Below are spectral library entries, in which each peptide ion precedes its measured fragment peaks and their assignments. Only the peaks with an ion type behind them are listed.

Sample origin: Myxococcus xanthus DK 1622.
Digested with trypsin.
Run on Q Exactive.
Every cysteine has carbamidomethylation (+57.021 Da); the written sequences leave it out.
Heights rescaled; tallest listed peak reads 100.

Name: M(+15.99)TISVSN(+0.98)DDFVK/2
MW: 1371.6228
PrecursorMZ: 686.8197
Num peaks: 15
120.081 48 imm(F)
129.102 100 y1-H2O
130.087 40 y1-NH3
147.113 70 y1
185.092 11 b2-CH4SO
221.095 12 a2
249.091 43 b2
344.163 11 b3-H2O
362.174 17 b3
508.280 16 y4
738.321 11 y6
825.365 27 y7
924.434 12 y8
1011.459 36 y9
1124.544 14 y10
Estimated confidence: 95%

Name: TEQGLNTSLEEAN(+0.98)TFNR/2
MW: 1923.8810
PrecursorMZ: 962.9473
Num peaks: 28
175.119 23 y1
186.087 8 int(QG)
203.103 16 a2
231.097 21 b2
289.162 15 y2
299.171 5 int(QGL)
341.146 5 b3-H2O
359.157 20 b3
416.178 22 b4
436.231 15 y3
501.268 8 a5
511.252 20 b5-H2O
529.260 8 b5
537.279 100 y4
652.307 48 y5
723.348 39 y6
838.899 8 y15-H2O^2+
852.388 37 y7
981.424 43 y8
1094.504 29 y9
1181.544 49 y10
1264.586 8 y11-H2O
1282.586 56 y11
1378.627 14 y12-H2O
1379.605 20 y12-NH3
1396.637 57 y12
1509.726 7 y13
1566.745 41 y14
Estimated confidence: 99%

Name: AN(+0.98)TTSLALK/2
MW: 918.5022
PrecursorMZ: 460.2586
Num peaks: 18
74.061 49 imm(T)
84.081 49 imm(K-NH3)
86.097 100 imm(L/I)
129.102 40 y1-H2O
130.086 28 y1-NH3
147.113 48 y1
159.076 67 a2
187.071 63 b2
260.197 30 y2
331.233 20 y3
373.207 8 int(TSLA)
415.735 24 y8-H2O^2+
444.319 9 y4
531.351 39 y5
632.398 31 y6
733.445 40 y7
830.457 9 y8-H2O
848.465 12 y8
Estimated confidence: 99%